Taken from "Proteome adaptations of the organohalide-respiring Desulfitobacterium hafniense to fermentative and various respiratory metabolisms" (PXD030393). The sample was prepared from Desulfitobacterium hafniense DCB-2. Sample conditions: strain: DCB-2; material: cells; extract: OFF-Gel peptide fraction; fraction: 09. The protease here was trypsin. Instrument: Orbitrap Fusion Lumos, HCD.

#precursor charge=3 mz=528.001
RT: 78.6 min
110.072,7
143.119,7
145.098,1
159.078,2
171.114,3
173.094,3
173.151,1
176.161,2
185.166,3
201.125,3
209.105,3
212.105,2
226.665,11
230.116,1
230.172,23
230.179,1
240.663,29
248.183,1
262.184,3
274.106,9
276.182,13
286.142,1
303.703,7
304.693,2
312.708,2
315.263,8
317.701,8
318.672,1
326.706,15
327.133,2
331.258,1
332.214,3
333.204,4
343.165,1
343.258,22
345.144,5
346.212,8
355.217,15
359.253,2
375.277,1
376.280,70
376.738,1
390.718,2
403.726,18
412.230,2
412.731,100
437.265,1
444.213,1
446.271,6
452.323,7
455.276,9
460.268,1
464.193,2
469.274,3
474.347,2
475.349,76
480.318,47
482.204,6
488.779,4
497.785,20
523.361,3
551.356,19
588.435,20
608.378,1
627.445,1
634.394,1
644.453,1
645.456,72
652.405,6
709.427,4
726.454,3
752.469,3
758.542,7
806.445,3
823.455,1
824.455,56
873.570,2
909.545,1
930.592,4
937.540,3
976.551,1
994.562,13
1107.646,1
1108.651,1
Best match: [TMT6plex]-IHATGDIGLVK[TMT6plex]
Estimated probability: 0.99
Lower-ranked matches: none
Modified residues: a TMT 6/10/11-plex tag on the N-terminus and a TMT 6/10/11-plex tag on K11 | Calculated mass: 1580.9656 Da | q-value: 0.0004 | Source protein: Alanine--tRNA ligase (alaS, B8FQC2) | Species: Desulfitobacterium hafniense | Measured neutral mass: 1580.981 Da | Residues whose order the peaks leave open: none
Peak assignments:
110.072 imm H
143.119 internal IG-CO
145.098 internal AT-CO
159.078 internal TG
171.114 internal IG
173.094 internal AT
209.105 internal HA
212.105 internal ATG-H2O
230.116 internal ATG
230.172 tag ion
240.663 b2++
274.106 internal TGD
276.182 b3++
286.142 internal GDI
315.263 a1
317.701 b4-H2O++
326.706 b4++
343.165 internal GDIG
343.258 b1
345.144 internal ATGD
346.212 b5-H2O++
355.217 b5++
359.253 y1-NH3
376.280 y1
403.726 b6-H2O++
412.731 b6++
452.323 a2
460.268 b7-H2O++
469.274 b7++
475.349 y2
480.318 b2
488.779 b8-H2O++
497.785 b8++
523.361 a3
551.356 b3
588.435 y3
627.445 y4-H2O
634.394 b4-H2O
645.456 y4
652.405 b4
709.427 b5
758.542 y5
806.445 b6-H2O
824.455 b6
873.570 y6
909.545 a7
930.592 y7
937.540 b7
976.551 b8-H2O
994.562 b8
1107.646 b9
1108.651 b9 isotope